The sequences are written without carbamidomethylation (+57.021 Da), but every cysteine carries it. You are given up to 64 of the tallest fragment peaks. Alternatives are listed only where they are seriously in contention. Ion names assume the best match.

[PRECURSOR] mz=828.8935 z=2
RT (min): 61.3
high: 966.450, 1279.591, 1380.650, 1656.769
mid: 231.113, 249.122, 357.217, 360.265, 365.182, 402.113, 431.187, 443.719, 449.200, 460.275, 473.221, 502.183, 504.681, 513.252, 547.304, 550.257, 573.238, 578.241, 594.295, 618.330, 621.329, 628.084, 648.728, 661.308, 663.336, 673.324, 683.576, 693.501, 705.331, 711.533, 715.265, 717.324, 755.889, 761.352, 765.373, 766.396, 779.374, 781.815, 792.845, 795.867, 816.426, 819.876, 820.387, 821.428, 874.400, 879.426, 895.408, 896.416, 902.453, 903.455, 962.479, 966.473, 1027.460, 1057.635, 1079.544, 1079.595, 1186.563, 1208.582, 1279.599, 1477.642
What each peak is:
  231.11 b2-H2O
  249.12 b2
  431.19 b4-H2O
  449.20 b4
  460.28 y4
  547.30 y5
  578.24 b5
  618.33 y6
  673.32 b6-H2O
  765.37 y7
  819.88 precursor-H2O++
  820.39 precursor-NH3++
  874.40 b8-H2O
  879.43 y8
  902.45 y9-CH4SO
  966.45 y9
  1079.54 y10
  1208.58 y11
  1656.77 precursor
Proposed sequence: FTAEELSNM[Oxidation]ASELAK (very strong, 99%)
PTMs: oxidation on M9
Elemental formula: C70H113N17O27S
Matched intensity: 40%
Bond coverage: 9 of 14
Measured neutral mass: 1655.772 Da
Residues whose order the peaks leave open: F1-T2, A3-E4, E12-K15

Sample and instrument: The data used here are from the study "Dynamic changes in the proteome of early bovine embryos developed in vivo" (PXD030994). The origin of the sample is Bos taurus. The protease used was trypsin. Instrument | timsTOF Pro.